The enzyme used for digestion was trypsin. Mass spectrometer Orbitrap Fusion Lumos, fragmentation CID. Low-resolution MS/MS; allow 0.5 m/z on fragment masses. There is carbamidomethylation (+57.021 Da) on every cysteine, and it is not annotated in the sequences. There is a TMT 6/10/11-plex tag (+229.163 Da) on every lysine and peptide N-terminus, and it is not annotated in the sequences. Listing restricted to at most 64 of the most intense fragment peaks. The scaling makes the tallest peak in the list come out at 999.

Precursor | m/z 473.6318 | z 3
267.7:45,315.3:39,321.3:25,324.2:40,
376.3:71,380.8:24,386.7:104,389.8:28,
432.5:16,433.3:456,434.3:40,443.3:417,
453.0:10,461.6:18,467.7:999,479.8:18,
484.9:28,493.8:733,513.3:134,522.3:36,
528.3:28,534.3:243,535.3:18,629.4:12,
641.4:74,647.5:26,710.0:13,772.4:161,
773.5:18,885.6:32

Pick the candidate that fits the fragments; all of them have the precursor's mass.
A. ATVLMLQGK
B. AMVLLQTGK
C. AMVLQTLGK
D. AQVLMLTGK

Answer: D

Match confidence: 99%
Peak labels: 267.7 -> y3++; 315.3 -> y4-H2O++; 321.3 -> b4++; 324.2 -> y4++; 376.3 -> y1; 380.8 -> y5-H2O++; 386.7 -> b5++; 389.8 -> y5++; 433.3 -> y2; 443.3 -> b6++; 467.7 -> prec-H2O+++; 484.9 -> b7-H2O++; 493.8 -> b7++; 513.3 -> b8-H2O++; 522.3 -> b8++; 528.3 -> b3; 534.3 -> y3; 535.3 -> y3 isotope; 641.4 -> b4; 647.5 -> y4; 772.4 -> b5; 773.5 -> b5 isotope; 885.6 -> b6